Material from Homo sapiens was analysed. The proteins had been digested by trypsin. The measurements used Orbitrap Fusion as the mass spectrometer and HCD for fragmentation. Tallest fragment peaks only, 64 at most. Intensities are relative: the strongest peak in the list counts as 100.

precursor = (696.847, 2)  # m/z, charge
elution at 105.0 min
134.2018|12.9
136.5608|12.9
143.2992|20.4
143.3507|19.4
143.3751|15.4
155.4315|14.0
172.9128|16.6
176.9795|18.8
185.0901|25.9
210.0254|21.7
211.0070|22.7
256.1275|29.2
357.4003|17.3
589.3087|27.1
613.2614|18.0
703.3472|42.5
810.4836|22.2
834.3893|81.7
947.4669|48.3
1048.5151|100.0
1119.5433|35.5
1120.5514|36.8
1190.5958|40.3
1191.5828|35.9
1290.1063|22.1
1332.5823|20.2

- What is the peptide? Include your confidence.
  {"TTAATLMNAYSSR(+6.02)": "99%"}

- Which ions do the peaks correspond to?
  589.3087: y5
703.3472: y6
834.3893: y7
947.4669: y8
1048.5151: y9
1119.5433: y10
1190.5958: y11
185.0901: b2-H2O
256.1275: b3-H2O
1120.5514: y10 isotope

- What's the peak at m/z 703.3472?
  The ion at m/z 703.3472 is y6, corresponding to the last 6 residues (NAYSSR), charge 1+.

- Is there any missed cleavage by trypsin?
  Zero.